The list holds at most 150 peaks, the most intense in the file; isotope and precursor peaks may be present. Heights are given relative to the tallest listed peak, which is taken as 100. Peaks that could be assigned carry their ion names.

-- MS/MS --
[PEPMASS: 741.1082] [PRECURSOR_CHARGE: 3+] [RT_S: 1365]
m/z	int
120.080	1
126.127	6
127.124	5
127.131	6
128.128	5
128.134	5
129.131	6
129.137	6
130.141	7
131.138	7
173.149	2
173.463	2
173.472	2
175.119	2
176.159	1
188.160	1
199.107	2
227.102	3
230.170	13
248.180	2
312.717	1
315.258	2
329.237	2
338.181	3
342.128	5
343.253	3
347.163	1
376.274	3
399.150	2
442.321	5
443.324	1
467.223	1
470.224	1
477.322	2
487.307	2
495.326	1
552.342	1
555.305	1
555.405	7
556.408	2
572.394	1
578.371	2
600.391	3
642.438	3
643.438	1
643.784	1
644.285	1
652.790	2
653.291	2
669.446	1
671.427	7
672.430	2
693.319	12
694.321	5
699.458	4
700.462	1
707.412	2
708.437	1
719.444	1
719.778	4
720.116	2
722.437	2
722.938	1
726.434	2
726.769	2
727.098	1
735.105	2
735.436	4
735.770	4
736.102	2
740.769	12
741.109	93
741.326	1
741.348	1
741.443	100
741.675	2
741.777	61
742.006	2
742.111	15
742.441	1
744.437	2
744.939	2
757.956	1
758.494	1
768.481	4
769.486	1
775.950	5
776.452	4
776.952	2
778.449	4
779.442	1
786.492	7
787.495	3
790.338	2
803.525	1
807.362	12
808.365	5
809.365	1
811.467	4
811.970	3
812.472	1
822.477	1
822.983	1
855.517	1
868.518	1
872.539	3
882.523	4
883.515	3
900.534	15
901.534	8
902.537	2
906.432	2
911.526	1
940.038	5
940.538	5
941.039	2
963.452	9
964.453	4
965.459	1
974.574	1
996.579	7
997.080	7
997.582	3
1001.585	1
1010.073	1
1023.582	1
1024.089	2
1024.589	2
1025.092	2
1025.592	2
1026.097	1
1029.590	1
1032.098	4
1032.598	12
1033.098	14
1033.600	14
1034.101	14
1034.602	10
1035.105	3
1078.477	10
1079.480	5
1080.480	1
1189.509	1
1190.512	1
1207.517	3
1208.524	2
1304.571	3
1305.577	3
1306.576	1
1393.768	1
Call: no confident match
Precursor neutral mass: 2220.303 Da

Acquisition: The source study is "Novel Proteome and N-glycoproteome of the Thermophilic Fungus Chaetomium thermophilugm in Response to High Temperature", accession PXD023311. Organism(s): Thermochaetoides thermophila. Conditions of this sample: strain: CGMCC 3.17990; material: mycelium; medium: CCM medium; time: 3 days growth; temperature: 30, 50 and 55 °C mixed in one TMT set; fraction: 4. Digestion was done with trypsin. Acquired on Q Exactive Plus with HCD.